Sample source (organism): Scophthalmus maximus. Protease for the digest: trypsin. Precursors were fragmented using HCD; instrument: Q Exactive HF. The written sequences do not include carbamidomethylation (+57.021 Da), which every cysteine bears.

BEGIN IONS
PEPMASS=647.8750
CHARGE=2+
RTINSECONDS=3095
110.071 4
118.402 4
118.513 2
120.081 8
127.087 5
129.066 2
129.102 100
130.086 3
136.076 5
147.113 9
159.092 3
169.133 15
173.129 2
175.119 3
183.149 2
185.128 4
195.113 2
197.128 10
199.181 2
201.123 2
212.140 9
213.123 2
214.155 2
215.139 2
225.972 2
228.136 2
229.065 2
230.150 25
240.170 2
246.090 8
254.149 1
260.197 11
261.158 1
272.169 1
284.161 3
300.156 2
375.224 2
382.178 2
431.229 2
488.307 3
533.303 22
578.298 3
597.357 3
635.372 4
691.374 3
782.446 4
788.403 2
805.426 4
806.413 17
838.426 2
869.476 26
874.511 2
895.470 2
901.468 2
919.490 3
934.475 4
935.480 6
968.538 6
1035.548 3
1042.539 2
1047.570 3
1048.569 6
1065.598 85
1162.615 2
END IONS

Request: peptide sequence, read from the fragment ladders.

Since the precursor at m/z 647.8750 has charge 2+, its neutral mass is 1293.735 Da.

For the y series, read from the C-terminus and start from water plus a proton (19.018):
y1 147.113: +128.095 = K
y2 260.197: +113.084 = L/I
y3 375.224: +115.027 = D
y4 488.307: +113.083 = L/I
y5 635.372: +147.065 = F
y6 782.446: +147.074 = F
y7 869.476: +87.030 = S
y8 968.538: +99.062 = V
y9 1065.598: +97.060 = P
Final y -> MH+: 229.14 = a gap consistent with K + T

Stepping through the b ions from the N-terminus, beginning from a proton (1.007):
b2 230.150: +229.143 = a gap consistent with K + T
b ion 1035.548: +805.398 = a stretch of undetermined residues
End of the b ladder to MH+ - H2O: 241.18 = a gap consistent with K + L/I

What the steps support is [gap 229.143]PVSFFLDLK; they leave the rest open. L = Leu or Ile.

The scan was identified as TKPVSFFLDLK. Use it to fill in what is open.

Gap 229.143 -> TK (229.143)
The peptide's calculated mass is 1293.733 Da.

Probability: 99%
Ions assigned: 120.081 -> immonium F, 129.102 -> y1-H2O, 130.086 -> y1-NH3, 147.113 -> y1, 169.133 -> int. PV-CO, 197.128 -> int. PV, 212.140 -> b2-H2O, 213.123 -> b2-NH3, 230.150 -> b2, 260.197 -> y2, 261.158 -> int. FL, 284.161 -> int. PVS, 375.224 -> y3, 382.178 -> int. SFF, 431.229 -> int. PVSF, 488.307 -> y4, 533.303 -> y9^2, 578.298 -> int. PVSFF, 597.357 -> y10^2, 635.372 -> y5, 782.446 -> y6, 869.476 -> y7, 968.538 -> y8, 1035.548 -> b9, 1048.569 -> y9-NH3, 1065.598 -> y9